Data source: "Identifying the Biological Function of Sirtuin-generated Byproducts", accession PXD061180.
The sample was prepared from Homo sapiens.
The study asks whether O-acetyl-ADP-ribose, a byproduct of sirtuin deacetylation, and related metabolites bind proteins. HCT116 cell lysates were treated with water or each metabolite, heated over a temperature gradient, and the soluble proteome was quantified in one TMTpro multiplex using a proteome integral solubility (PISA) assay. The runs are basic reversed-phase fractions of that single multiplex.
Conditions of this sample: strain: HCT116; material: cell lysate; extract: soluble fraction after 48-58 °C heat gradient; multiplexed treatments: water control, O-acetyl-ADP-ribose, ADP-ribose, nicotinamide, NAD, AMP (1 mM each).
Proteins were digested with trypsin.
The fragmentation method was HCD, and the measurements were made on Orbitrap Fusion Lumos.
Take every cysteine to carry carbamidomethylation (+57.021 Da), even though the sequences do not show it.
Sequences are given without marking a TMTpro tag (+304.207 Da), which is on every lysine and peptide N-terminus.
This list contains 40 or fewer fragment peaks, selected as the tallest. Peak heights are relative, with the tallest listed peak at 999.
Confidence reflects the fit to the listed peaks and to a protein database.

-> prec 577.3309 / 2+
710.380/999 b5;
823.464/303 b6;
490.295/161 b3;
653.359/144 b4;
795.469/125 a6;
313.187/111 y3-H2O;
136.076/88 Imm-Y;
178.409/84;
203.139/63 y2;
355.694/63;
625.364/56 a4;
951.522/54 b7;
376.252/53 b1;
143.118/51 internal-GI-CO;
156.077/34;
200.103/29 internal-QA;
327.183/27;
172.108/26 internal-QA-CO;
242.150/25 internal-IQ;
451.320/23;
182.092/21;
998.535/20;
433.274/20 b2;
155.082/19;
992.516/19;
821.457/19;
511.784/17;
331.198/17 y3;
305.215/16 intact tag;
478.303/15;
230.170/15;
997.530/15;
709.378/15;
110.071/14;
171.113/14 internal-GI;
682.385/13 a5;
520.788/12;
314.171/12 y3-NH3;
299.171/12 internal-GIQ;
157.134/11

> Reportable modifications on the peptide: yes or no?
Modifications to report: none.

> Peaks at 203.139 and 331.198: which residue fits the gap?
The gap amounts to 128.059; the matching residue is glutamine (Q) at residue mass 128.059.

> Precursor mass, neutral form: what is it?
With 1.00728 as the proton mass, (m/z − 1.00728) × 2 = 1152.647 Da.

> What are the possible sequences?
- AGGYGIQAL: 0.99

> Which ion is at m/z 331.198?
The signal at m/z 331.198 corresponds to y3, namely the last 3 residues (QAL), charge 1+.

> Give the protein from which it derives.
Probable bifunctional dTTP/UTP pyrophosphatase/methyltransferase protein (ASMTL, O95671), residues 173 to 181.

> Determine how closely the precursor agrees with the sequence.
We calculate m/z 577.3305, so the error is +0.8 ppm.

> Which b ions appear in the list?
b1, b2, b3, b4, b5, b6 and b7.